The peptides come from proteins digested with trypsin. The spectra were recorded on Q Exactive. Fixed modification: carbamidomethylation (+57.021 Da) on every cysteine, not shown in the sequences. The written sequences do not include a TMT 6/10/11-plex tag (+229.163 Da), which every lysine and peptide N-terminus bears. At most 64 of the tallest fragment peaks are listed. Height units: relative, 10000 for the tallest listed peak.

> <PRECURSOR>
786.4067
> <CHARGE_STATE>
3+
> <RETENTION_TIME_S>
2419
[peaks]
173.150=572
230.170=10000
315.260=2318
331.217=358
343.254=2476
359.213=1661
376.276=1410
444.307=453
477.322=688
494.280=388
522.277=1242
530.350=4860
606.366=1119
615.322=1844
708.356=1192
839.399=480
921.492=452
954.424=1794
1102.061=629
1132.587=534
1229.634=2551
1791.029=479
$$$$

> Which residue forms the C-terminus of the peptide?
K = lysine.

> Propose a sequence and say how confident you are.
- EYWMDQAGEMKPGK, probability 99%

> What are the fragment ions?
230.170: cleaved tag | 530.350: y3 | 954.424: b5 | 359.213: b1 | 376.276: y1 | 522.277: b2 | 708.356: b3 | 839.399: b4 | 444.307: y4^2 | 494.280: a2 | 331.217: a1
Probable co-eluting peptide: IPPNWEETK, 2+, precursor 786.44. Ions: 477.322: y2 | 606.366: y3 | 921.492: y5 | 1132.587: y7 | 1229.634: y8